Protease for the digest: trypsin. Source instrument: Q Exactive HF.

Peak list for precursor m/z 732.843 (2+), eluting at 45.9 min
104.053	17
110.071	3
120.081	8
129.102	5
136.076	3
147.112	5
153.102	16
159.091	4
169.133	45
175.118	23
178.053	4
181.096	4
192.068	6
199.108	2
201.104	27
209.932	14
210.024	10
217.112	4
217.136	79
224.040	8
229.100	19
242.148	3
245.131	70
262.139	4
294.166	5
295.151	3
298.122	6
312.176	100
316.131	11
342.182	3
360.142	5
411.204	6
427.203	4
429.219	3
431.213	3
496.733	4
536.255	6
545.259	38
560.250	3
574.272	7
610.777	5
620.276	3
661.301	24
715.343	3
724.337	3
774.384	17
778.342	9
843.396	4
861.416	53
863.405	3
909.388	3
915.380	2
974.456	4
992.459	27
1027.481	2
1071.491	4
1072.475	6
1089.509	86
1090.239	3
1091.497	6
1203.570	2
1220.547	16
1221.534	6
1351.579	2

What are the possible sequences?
{"LMMPMSLSFDHR": 0.99}

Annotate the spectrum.
312.176 = y2 | 1089.509 = y9 | 217.136 = a2 | 245.131 = b2 | 861.416 = y7 | 545.259 = y9^2+ | 201.104 = internal MP-CO | 992.459 = y8 | 661.301 = y5 | 175.118 = y1 | 229.100 = internal MP | 104.053 = immonium M | 774.384 = y6 | 1220.547 = y10 | 316.131 = internal PMS | 120.081 = immonium F | 574.272 = y4 | 298.122 = internal PMS-H2O | 536.255 = y9-H2O^2+ | 1072.475 = y9-NH3 | 294.166 = y2-H2O | 610.777 = y10^2+ | 1071.491 = y9-H2O | 427.203 = y3 | 496.733 = y8^2+ | 974.456 = y8-H2O | 431.213 = y7^2+ | 295.151 = y2-NH3 | 110.071 = immonium H | 1351.579 = y11

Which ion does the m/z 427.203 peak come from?
The identity of the m/z 427.203 peak is y3: the last 3 residues (DHR), charge 1+.